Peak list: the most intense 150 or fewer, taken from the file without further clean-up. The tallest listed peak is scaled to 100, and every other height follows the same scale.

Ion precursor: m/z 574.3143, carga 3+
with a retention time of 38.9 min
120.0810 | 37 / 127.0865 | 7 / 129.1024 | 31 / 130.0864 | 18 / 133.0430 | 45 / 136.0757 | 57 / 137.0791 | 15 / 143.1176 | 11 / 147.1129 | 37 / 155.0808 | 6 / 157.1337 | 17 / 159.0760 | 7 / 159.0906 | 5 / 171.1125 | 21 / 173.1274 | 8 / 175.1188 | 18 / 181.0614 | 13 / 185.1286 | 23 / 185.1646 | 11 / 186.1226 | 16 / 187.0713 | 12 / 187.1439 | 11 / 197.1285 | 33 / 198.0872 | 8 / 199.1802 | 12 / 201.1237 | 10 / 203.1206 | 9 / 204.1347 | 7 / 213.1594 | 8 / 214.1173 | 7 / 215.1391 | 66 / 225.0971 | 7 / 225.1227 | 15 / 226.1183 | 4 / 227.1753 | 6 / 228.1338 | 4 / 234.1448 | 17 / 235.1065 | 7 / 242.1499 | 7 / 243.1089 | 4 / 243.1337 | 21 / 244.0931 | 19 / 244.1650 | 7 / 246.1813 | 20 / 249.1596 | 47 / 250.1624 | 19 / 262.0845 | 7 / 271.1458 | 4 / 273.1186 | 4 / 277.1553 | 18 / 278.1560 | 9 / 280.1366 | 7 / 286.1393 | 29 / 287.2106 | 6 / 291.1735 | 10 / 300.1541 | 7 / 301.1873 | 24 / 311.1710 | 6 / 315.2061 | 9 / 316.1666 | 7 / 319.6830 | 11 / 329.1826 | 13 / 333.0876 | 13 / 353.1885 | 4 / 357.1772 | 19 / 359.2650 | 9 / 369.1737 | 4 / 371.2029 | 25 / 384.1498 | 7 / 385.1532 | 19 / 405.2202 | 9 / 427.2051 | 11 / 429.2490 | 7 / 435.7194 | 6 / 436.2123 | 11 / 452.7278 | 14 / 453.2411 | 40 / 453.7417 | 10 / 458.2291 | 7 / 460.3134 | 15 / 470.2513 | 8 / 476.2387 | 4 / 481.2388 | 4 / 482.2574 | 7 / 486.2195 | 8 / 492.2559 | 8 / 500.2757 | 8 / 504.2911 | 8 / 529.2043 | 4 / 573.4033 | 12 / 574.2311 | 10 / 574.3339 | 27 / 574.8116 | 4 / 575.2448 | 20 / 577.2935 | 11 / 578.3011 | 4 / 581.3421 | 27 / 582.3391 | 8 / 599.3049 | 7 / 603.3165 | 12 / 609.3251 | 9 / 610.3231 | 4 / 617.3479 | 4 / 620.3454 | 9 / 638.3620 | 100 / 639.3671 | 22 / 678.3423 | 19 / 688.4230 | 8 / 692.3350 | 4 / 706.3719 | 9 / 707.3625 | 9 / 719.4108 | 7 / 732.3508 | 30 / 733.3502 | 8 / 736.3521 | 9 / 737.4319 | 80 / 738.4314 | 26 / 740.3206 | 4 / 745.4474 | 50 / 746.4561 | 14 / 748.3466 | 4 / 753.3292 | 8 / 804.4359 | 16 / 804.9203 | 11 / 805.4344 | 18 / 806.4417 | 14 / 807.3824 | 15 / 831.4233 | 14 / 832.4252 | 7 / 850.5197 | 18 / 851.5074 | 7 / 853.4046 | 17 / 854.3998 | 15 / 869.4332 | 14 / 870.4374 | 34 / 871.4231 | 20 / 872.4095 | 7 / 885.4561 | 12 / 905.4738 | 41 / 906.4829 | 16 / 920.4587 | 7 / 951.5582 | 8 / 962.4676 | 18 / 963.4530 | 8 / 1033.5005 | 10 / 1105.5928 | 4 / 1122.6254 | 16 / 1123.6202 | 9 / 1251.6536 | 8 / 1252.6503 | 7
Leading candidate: IGDALEGNTLVGPLHSK (prob. 0.99)
PTMs: none | Formula: C75H125N21O25 | Matched intensity: 30% | Protein match: aldehyde dehydrogenase (NAD(+)) (PSYICH_LOCUS6667, A0A9P0CUI6) | Protein's organism: Psylliodes chrysocephalus | Neutral mass: 1719.921 Da | Order not shown by the fragments: I1-G2, G7-N8, P13-L14
Peak labels: 129.1024 = y(1)-H2O, 130.0864 = y(1)-NH3, 143.1176 = a(2), 147.1129 = y(1), 171.1125 = b(2), 234.1448 = y(2), 244.0931 = GDA internal, 273.1186 = GNT internal, 286.1393 = b(3), 291.1735 = y(5)++, 300.1541 = DAL internal, 311.1710 = y(6)-NH3++, 319.6830 = y(6)++, 329.1826 = a(4), 353.1885 = y(3)-H2O, 357.1772 = b(4), 371.2029 = y(3), 581.3421 = y(5), 599.3049 = b(6), 620.3454 = y(6)-H2O, 638.3620 = y(6), 639.3671 = y(6) isotope, 719.4108 = y(7)-H2O, 737.4319 = y(7), 738.4314 = y(7) isotope, 850.5197 = y(8), 853.4046 = b(9)-H2O, 871.4231 = b(9), 951.5582 = y(9), 1105.5928 = y(11)-NH3, 1122.6254 = y(11), 1123.6202 = y(11) isotope, 1251.6536 = y(12), 1252.6503 = y(12) isotope

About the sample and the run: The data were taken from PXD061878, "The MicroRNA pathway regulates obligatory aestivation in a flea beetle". Sample source (organism): Psylliodes chrysocephalus. The study asks whether the microRNA pathway regulates obligatory summer dormancy (aestivation) in the cabbage stem flea beetle. Female adults fed dsRNA against Dicer-1 and Drosha, or control dsRNA against GFP, were sampled before aestivation (5 days) and during aestivation (15 days), with controls also at 30 days. Whole-body proteomes were compared by label-free quantification. Conditions of this sample: material: whole body, adult females (pool of 4). Protein cleavage by trypsin. Instrument used: Q Exactive. Fragmentation used: HCD.